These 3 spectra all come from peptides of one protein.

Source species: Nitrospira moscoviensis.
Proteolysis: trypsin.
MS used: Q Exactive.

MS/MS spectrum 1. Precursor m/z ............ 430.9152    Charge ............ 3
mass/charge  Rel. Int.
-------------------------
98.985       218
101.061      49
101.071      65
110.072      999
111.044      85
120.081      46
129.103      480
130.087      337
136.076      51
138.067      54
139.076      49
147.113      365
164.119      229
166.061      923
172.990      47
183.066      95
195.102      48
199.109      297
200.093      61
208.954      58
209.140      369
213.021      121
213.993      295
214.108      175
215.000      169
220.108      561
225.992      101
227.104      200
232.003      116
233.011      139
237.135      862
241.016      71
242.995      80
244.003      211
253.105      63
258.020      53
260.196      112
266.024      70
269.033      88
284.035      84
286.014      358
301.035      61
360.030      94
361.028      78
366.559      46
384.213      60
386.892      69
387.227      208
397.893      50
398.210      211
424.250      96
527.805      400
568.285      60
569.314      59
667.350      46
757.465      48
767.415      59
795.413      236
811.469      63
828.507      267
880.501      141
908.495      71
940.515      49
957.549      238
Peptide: VHPEANRVQIK
Estimated probability: 99%
Fragment annotation:
101.071  Q immonium
110.072  H immonium
129.103  y1-H2O
130.087  y1-NH3
147.113  y1
209.140  a2
237.135  b2
260.196  y2
397.893  y10 3+
527.805  y9 2+
568.285  int. PEANR
667.350  int. PEANRV
757.465  y6
828.507  y7
940.515  y8-NH3
957.549  y8

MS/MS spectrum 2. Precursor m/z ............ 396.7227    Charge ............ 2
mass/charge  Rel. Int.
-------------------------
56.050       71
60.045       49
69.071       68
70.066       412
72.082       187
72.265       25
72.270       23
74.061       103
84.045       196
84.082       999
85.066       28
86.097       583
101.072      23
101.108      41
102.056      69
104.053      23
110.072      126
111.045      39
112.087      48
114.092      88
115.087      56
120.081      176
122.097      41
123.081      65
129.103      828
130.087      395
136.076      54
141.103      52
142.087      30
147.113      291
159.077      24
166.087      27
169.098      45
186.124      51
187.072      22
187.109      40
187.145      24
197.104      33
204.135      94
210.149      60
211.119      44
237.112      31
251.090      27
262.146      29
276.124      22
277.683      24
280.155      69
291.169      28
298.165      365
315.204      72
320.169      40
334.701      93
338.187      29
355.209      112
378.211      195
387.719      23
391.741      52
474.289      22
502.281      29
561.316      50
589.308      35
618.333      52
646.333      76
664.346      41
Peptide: (+27.99)-LGRFSGK
Estimated probability: 85%
Next best: another sequence or form [15%]
Fragment annotation:
60.045  S immonium
84.082  K-NH3 immonium
86.097  L/I immonium
101.108  K immonium
112.087  R-NH3 immonium
114.092  a1
120.081  F immonium
129.103  y1-H2O
130.087  y1-NH3
142.087  b1
147.113  y1
186.124  y2-H2O
187.109  y2-NH3
204.135  y2
291.169  y3
338.187  b3-NH3
355.209  b3
387.719  precursor-H2O 2+
502.281  b4
561.316  a5
589.308  b5
618.333  a6
646.333  b6

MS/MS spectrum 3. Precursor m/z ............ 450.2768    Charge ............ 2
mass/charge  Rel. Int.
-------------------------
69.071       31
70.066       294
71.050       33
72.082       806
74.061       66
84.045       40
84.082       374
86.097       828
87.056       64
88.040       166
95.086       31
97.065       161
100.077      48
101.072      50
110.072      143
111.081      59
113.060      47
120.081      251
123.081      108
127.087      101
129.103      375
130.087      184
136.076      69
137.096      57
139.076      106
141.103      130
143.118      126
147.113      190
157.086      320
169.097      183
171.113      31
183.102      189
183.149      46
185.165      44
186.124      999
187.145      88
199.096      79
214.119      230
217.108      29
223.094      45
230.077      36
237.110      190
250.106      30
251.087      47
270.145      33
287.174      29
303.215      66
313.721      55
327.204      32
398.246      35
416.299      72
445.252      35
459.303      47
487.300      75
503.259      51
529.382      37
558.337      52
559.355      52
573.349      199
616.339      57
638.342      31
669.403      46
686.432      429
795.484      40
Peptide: NVLNVRGK
Estimated probability: 95%
Fragment annotation:
72.082  V immonium
84.082  K-NH3 immonium
86.097  L/I immonium
87.056  a1
129.103  y1-H2O
130.087  y1-NH3
147.113  y1
186.124  a2
214.119  b2
287.174  y5 2+
327.204  b3
459.303  y4
573.349  y5
669.403  y6-NH3
686.432  y6

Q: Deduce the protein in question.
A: Large ribosomal subunit protein uL23 (rplW, A0A0K2G9I7).

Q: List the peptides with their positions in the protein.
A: VHPEANRVQIK (32-42), NVLNVRGK (57-64), LGRFSGK (68-74).

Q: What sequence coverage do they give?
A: 26 of the 97 residues, or 27%.